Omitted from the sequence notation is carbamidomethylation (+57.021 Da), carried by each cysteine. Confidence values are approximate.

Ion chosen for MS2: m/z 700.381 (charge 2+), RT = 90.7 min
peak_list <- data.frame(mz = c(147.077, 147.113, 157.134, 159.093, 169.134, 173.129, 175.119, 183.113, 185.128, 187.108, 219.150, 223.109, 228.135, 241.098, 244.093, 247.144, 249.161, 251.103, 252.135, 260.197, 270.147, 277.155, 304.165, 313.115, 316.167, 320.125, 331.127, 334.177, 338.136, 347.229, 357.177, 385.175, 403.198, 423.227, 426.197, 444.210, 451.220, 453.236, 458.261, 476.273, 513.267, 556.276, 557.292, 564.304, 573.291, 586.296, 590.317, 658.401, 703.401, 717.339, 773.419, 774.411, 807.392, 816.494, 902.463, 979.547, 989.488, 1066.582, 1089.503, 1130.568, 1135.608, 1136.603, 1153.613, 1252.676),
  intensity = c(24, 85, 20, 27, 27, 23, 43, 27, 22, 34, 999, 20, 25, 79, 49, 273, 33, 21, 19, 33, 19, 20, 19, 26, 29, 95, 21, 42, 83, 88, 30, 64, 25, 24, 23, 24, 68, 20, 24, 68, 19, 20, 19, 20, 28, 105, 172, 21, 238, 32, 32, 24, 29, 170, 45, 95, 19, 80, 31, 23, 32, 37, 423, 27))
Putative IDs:
1. FVSSYILNESLK, 0.90
Modified residues: none | Molecular formula: C65H102N14O20 | Matched intensity: 75% | Bond coverage: 10 of 11 | Neutral mass: 1398.747 Da | Residues whose order the peaks leave open: Y5-I6
Annotated peaks: 219.150 [a2] | 1153.613 [y10] | 247.144 [b2] | 703.401 [y6] | 590.317 [y5] | 320.125 [int SSY-18] | 979.547 [y8] | 347.229 [y3] | 147.113 [y1] | 338.136 [int SSY] | 1066.582 [y9] | 476.273 [y4] | 451.220 [int SSYI] | 244.093 [int NE] | 334.177 [b3] | 1136.603 [y10-18 iso1] | 187.108 [int VS] | 260.197 [y2] | 249.161 [int YI-28] | 1135.608 [y10-18] | 357.177 [int LNE] | 316.167 [b3-18] | 573.291 [y5-17] | 1252.676 [y11] | 313.115 [int NES-18] | 403.198 [b4-18] | 228.135 [int LN] | 444.210 [int LNES] | 458.261 [y4-18] | 331.127 [int NES] | 251.103 [int SY] | 223.109 [int SY-28] | 277.155 [int YI]

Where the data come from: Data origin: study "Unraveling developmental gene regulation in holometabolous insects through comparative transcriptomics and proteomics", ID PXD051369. The sample material stems from Bombyx mori. Developmental time course of the silkworm Bombyx mori covering egg, larval, pupal and adult stages, profiled by paired proteomics and 3' RNA-seq from the same whole-animal samples. Five pooled replicates per timepoint were measured by label-free single-shot proteomics to characterise stage-specific protein dynamics and compare them with transcripts and with Drosophila melanogaster. Experimental condition: material: whole animal; time: egg, freshly laid (white); stage: egg. The protease here was trypsin. Data were collected with HCD fragmentation on Orbitrap Exploris 480.